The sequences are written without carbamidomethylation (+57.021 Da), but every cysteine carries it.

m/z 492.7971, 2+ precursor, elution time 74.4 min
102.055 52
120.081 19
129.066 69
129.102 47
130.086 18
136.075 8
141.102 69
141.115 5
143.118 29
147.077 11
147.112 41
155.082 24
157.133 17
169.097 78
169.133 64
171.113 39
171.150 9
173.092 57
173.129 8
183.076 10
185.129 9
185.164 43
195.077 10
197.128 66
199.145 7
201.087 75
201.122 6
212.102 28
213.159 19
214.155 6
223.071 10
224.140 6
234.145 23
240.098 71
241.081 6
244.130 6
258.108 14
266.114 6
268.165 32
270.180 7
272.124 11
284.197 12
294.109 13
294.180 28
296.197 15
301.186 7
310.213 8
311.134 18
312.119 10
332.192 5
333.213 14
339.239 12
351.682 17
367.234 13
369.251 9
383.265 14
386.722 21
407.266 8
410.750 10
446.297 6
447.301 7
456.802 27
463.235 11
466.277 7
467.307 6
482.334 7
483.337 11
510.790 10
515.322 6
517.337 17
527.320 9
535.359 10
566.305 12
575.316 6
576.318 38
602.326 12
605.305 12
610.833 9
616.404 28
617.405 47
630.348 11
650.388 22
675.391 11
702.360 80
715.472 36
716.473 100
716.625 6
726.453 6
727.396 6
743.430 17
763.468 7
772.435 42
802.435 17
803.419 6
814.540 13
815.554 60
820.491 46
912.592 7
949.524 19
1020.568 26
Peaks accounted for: 129.102 y1-H2O | 130.086 y1-NH3 | 147.112 y1 | 185.164 a2 | 213.159 b2 | 244.130 y3-NH3 | 310.213 b3 | 332.192 y4 | 386.722 y8²⁺ | 463.235 y5 | 576.318 y6 | 675.391 y7 | 772.435 y8
Candidates:
  IVPVIMAGGK | 0.90
Chemical formula: C45H81N11O11S; Theoretical neutral mass: 983.5838 Da; Mass error: -4.2 ppm; Matched intensity: 14%; Backbone bonds with an ion: 6 of 9; Observed mass: 983.580 Da
Likely also present: APVVVAIVSK [z=2] - 169.097 b2 | 234.145 y2 | 268.165 b3 | 333.213 y3 | 367.234 b4 | 446.297 y4 | 517.337 y5 | 616.404 y6 | 715.472 y7 | 814.540 y8

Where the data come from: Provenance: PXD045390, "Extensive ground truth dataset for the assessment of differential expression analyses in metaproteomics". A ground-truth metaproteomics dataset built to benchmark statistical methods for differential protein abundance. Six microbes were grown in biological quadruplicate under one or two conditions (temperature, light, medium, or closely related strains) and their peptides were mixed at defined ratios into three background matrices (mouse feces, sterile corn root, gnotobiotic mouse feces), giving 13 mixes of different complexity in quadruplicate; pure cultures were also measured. enzyme=trypsin. Fragmentation: HCD; instrument: Orbitrap Exploris 480.